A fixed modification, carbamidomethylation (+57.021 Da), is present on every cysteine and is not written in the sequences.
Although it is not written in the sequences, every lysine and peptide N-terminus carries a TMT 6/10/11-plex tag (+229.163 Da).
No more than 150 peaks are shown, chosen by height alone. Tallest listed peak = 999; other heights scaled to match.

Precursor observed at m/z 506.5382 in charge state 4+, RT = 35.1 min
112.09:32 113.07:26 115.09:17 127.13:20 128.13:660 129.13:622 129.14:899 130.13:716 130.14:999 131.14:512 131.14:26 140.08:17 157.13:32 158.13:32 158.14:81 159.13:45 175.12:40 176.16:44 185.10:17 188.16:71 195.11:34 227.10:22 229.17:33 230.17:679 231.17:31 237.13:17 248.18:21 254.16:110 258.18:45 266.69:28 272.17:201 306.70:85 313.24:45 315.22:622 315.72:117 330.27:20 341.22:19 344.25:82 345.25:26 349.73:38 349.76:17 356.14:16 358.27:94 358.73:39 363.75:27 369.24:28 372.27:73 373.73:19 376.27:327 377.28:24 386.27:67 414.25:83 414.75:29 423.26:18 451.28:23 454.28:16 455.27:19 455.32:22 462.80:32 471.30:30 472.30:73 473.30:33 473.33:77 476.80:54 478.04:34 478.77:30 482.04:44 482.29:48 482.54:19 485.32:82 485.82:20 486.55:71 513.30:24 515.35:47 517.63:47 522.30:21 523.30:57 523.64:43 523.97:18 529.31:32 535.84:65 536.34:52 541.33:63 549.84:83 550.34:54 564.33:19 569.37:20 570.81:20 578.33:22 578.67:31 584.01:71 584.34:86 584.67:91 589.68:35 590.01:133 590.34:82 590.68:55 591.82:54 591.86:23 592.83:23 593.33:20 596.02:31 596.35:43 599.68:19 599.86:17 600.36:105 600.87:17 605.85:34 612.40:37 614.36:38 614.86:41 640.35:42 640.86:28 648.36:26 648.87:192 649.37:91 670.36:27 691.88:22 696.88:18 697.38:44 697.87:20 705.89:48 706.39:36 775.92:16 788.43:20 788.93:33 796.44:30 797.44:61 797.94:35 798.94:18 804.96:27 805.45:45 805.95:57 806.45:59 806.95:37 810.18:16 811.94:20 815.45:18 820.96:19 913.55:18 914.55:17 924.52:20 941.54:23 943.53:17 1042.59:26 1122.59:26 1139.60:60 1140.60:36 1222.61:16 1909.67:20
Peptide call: RKPEEES(ph)PRK (0.99)
PTMs: phosphorylation on S7
Theoretical neutral mass: 2022.1232 Da
Error: +0.3 ppm
Intensity explained: 65%
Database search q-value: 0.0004
Neutral mass: 2022.124 Da
Ion assignments: 112.09: imm(R-NH3), 127.13: reporter, 128.13: reporter, 129.13: reporter, 129.14: reporter, 130.13: reporter, 130.14: reporter, 131.14: reporter, 131.14: reporter, 230.17: whole tag, 231.17: whole tag isotope, 258.18: y2-NH3^2, 266.69: y2^2, 306.70: y3-NH3^2, 315.22: y3^2, 315.72: y3^2 isotope, 349.73: y4-H3PO4^2, 356.14: int. PEE, 363.75: b2-NH3^2, 372.27: b2^2, 376.27: y1, 377.28: y1 isotope, 386.27: b1, 414.25: y5-H3PO4^2, 414.75: y5-H3PO4^2 isotope, 476.80: b4-NH3^2, 478.77: y6-H3PO4^2, 482.04: precursor-H3PO4^4, 482.29: precursor-H3PO4^4 isotope, 482.54: precursor-H3PO4^4 2nd isotope, 485.32: b4^2, 485.82: b4^2 isotope, 515.35: y2-NH3, 541.33: b5-NH3^2, 549.84: b5^2, 550.34: b5^2 isotope, 591.82: y8-H3PO4^2, 605.85: b6-NH3^2, 612.40: y3-NH3, 614.36: b6^2, 614.86: b6^2 isotope, 648.87: b7-H3PO4^2, 649.37: b7-H3PO4^2 isotope

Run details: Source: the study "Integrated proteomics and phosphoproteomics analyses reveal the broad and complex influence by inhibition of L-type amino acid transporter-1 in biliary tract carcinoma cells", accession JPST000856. Sample source (organism): Homo sapiens. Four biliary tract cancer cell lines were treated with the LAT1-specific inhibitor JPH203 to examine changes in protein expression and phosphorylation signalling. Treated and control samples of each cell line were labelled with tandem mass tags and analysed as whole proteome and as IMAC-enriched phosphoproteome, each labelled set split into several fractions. The sample: strain: KKU-100; material: biliary tract cancer cells; extract: IMAC phosphopeptide enrichment. Protein digestion was performed with trypsin. Spectra from Q Exactive.